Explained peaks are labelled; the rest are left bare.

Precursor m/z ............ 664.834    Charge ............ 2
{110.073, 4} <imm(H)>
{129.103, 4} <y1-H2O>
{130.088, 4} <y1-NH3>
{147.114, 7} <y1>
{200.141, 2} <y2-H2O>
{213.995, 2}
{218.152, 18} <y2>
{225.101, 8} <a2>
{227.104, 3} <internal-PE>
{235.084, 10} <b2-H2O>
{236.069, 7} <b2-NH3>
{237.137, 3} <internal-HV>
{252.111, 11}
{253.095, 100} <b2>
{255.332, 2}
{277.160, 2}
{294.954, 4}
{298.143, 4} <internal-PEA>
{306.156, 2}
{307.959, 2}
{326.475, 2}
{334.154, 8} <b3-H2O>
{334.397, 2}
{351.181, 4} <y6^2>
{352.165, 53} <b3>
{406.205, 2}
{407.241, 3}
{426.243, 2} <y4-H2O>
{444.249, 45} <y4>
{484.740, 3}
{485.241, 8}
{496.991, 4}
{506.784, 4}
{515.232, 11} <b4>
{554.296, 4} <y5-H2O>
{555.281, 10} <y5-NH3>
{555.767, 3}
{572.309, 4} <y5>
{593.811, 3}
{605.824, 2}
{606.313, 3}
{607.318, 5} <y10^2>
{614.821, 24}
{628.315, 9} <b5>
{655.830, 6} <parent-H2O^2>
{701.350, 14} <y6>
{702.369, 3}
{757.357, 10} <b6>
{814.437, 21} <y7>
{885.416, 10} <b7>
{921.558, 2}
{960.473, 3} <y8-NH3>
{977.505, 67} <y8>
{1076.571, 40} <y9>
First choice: N(+0.98)HVYLEQPEAK
Reliability: 0.99
Also possible: -
Mods: deamidation on N1
Formula: C59H89N15O20
Calculated mass: 1327.6408 Da
Backbone bonds with an ion: 9 of 10
Taxon: Homo sapiens
Precursor neutral mass: 1327.653 Da
Order taken from the database: P8-E9

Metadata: Organism of origin: Homo sapiens. Note that fragmentation was by HCD.